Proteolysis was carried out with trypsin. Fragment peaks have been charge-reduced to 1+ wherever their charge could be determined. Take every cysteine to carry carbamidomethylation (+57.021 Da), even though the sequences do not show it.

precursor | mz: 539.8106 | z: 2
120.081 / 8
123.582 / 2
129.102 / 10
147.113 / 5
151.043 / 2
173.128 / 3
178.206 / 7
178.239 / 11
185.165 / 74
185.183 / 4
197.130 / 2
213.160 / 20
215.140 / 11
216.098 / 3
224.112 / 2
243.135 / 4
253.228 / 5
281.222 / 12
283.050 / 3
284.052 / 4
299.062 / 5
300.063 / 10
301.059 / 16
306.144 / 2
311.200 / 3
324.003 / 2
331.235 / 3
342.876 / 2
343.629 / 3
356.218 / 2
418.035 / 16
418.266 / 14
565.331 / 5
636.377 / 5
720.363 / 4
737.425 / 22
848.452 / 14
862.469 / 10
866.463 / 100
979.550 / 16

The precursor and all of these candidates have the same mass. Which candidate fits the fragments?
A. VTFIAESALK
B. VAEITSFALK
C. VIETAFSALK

C

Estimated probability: 0.99
Fragment ions: 120.081 -> Imm-F, 129.102 -> y1-H2O, 147.113 -> y1, 185.165 -> a2, 213.160 -> b2, 215.140 -> internal IE-CO, 243.135 -> internal IE, 306.144 -> internal AFS, 331.235 -> y3, 418.266 -> y4, 565.331 -> y5, 636.377 -> y6, 737.425 -> y7, 848.452 -> y8-H2O, 866.463 -> y8, 979.550 -> y9